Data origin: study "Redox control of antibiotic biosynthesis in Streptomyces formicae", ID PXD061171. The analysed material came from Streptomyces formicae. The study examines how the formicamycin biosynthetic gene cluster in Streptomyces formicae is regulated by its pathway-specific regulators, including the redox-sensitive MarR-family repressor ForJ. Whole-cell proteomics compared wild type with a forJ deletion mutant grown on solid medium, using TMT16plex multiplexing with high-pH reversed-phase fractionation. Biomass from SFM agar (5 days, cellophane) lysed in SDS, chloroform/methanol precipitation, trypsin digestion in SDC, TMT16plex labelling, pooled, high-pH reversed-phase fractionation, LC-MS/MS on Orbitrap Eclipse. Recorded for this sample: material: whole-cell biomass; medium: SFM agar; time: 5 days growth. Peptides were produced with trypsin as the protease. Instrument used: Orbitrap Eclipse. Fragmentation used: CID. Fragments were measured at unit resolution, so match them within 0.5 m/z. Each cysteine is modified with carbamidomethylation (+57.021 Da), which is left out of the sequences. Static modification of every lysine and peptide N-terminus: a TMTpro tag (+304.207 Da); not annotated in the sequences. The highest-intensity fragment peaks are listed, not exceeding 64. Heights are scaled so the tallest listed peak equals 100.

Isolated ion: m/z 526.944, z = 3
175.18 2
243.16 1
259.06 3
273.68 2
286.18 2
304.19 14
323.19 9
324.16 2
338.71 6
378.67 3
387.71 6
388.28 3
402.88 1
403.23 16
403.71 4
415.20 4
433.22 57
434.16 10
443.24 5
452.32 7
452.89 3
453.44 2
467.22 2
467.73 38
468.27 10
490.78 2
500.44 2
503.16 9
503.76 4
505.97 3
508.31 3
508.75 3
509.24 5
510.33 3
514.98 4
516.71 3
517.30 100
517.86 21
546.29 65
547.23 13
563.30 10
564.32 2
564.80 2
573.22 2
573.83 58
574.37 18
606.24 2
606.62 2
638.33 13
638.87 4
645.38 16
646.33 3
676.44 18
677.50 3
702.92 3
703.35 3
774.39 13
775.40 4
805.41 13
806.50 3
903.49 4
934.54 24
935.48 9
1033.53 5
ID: EELEEVLEER
Match confidence: 99%
Modifications: only the fixed ones
Molecular formula: C61[13C]7H112N14[15N]2O26
Monoisotopic mass: 1577.8109 Da
Share of listed intensity explained: 72%
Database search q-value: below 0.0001
From protein: RNA polymerase-binding protein RbpA (rbpA, A0A291Q373)
Protein positions: 93-102
Marked peaks: 175.18 (y1) | 273.68 (y4++) | 304.19 (y2) | 323.19 (y5++) | 378.67 (y6-H2O++) | 387.71 (y6++) | 403.23 (b4++) | 415.20 (y3-H2O) | 433.22 (y3) | 434.16 (y3 M+1) | 443.24 (y7-H2O++) | 452.32 (y7++) | 467.73 (b5++) | 517.30 (b6++) | 546.29 (y4) | 547.23 (y4 M+1) | 563.30 (b2) | 564.32 (b2 M+1) | 638.33 (b8++) | 645.38 (y5) | 646.33 (y5 M+1) | 676.44 (b3) | 677.50 (b3 M+1) | 702.92 (b9++) | 774.39 (y6) | 775.40 (y6 M+1) | 805.41 (b4) | 806.50 (b4 M+1) | 903.49 (y7) | 934.54 (b5) | 935.48 (b5 M+1) | 1033.53 (b6)